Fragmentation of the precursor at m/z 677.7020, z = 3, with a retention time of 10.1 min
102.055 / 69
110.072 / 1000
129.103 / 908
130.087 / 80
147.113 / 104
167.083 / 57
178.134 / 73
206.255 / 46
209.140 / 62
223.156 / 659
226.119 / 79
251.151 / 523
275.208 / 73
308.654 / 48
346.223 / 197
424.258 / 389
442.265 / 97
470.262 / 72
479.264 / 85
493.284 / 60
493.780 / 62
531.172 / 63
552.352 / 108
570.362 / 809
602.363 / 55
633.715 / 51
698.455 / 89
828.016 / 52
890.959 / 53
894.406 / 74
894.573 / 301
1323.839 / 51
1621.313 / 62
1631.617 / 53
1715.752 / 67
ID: HLLDDN[+0.9840]GQDKPVKPPTKK
Reliability: moderate, 70%
Also possible: HLLDDNGQ[+0.9840]DKPVKPPTKK (very weak, 15%)
These differ only in where the modification sits.
Explained peaks (first sequence):
110.072	imm(H)
129.103	y1-H2O
570.362	y5
223.156	a2
251.151	b2
424.258	int. KPPT
894.573	y8
346.223	b3-H2O
552.352	y5-H2O
147.113	y1
698.455	y6
479.264	b4
130.087	y1-NH3
894.406	b8
275.208	y2
890.959	y16^2+

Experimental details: Species: Homo sapiens. Shotgun proteomics response profiling of colon carcinoma cell lines treated with anticancer metallodrugs, to infer global mechanisms of action by functional protein groups. This subset holds cytoplasmic proteome runs of SW480 cells treated with the ruthenium-containing drug KP1537, in three replicates with two injections each. Conditions of this sample: strain: SW480; material: colon carcinoma cells; treatment: KP1537; extract: cytoplasmic fraction; method: shotgun LC-MS/MS, Q Exactive. Protease for the digest: trypsin. The fragmentation method was HCD.